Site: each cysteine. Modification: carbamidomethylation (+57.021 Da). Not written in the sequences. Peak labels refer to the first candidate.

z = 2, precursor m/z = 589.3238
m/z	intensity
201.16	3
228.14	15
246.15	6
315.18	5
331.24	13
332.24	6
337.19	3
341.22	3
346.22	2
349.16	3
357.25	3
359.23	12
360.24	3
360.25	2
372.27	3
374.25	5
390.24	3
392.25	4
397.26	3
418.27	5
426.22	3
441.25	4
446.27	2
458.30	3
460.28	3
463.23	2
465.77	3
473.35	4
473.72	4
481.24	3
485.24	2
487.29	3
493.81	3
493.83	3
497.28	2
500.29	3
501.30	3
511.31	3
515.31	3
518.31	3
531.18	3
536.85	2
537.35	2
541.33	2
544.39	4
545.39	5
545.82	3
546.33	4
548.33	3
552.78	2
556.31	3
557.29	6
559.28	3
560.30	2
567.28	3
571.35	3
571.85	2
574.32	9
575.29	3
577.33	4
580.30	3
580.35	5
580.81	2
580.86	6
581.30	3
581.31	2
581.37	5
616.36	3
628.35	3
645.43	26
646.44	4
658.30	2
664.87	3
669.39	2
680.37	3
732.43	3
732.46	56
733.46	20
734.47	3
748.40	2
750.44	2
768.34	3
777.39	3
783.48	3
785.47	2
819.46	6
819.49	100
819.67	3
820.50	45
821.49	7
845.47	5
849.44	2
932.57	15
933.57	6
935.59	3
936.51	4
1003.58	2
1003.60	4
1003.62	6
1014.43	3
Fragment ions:
228.14,b3-H2O+
246.15,b3+
331.24,y3+
341.22,b4-H2O+
359.23,b4+
360.24,b4+ iso1
446.27,y4+
487.29,b5+
515.31,y5-H2O+
556.31,b6-H2O+
557.29,b6-NH3+
574.32,b6+
575.29,b6+ iso1
628.35,b7-NH3+
645.43,b7+
646.44,b7+ iso1
732.46,b8+
733.46,b8+ iso1
819.49,y8+
932.57,y9+
933.57,y9+ iso1
Sequence: STGLKSASDALK (very strong, 99%)
Modified residues: none; Molecular formula: C49H88N14O19; Calculated mass: 1176.6350 Da; Error: -1.7 ppm; Intensity explained: 51%; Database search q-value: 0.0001; Taxon: Saccharomyces cerevisiae

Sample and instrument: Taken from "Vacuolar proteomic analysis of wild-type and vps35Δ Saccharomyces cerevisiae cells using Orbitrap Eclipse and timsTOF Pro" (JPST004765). Derived from Saccharomyces cerevisiae. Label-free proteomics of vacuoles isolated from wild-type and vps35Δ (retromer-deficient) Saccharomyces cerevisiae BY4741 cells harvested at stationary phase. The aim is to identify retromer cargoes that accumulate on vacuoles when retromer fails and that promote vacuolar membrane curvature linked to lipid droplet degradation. The sample: strain: BY4741; material: isolated vacuoles; genotype: vps35 deletion; time: stationary phase. Protease: trypsin. Expect fragment mass errors of up to 0.5 m/z.